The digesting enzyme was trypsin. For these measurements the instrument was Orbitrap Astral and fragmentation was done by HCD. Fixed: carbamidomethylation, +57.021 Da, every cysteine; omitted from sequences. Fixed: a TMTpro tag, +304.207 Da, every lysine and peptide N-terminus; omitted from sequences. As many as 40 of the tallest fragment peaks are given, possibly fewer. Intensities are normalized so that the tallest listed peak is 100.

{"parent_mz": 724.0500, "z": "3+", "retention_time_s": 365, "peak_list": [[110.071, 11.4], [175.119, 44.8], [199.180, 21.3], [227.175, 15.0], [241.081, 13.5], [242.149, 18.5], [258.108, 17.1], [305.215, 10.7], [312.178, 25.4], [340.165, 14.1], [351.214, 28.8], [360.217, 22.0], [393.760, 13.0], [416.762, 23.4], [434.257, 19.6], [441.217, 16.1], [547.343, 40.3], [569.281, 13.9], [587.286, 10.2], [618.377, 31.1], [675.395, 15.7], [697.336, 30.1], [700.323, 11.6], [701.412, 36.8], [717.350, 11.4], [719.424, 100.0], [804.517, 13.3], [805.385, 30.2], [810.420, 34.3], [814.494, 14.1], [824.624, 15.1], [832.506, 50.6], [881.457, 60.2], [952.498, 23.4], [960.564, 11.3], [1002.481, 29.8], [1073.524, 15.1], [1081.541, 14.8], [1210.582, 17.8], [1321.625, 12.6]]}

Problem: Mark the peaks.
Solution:
- 110.071: Imm-H
- 175.119: y1
- 242.149: internal LQ
- 258.108: internal QE
- 305.215: whole tag
- 312.178: y2
- 340.165: y5-H2O²⁺
- 441.217: y3
- 547.343: b2
- 569.281: y4
- 618.377: b3
- 697.336: y5
- 701.412: b4-H2O
- 717.350: y12-H2O²⁺
- 719.424: b4
- 804.517: a5
- 810.420: y6
- 814.494: b5-H2O
- 832.506: b5
- 881.457: y7
- 952.498: y8
- 960.564: b6
- 1081.541: y9
- 1210.582: y10
- 1321.625: y11-NH3

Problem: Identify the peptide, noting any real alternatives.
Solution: LEATLQEEAAIQQEHR
Match confidence: 98%

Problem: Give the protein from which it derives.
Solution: Mitochondrial proton/calcium exchanger protein (LETM1, O95202), residues 466 to 481.